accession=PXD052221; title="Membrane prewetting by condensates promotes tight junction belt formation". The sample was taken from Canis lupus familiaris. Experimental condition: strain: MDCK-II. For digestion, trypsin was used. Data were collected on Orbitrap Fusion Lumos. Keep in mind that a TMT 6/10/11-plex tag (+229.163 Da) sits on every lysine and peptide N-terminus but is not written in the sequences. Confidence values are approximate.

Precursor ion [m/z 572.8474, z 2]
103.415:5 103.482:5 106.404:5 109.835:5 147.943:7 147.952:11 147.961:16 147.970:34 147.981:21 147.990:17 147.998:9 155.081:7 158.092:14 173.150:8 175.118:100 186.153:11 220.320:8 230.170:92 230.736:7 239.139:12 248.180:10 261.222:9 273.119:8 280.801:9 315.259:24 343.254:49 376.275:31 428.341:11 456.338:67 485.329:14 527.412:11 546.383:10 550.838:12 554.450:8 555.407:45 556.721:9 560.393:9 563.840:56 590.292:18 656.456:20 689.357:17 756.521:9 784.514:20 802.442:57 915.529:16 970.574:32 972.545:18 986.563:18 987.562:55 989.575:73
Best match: LLVTQADR
How sure: 0.98
PTMs: only the fixed ones
Mass error: -1.1 ppm
Explained intensity: 57%
Measured neutral mass: 1143.680 Da
Explained peaks: 175.118 is y1, 230.170 is tag ion, 456.338 is b2, 802.442 is y7, 563.840 is precursor-H2O 2+, 343.254 is b1, 555.407 is b3, 970.574 is b7, 315.259 is a1, 656.456 is b4, 784.514 is b5, 590.292 is y5, 689.357 is y6, 158.092 is y1-NH3, 428.341 is a2, 527.412 is a3, 756.521 is a5, 273.119 is y2-NH3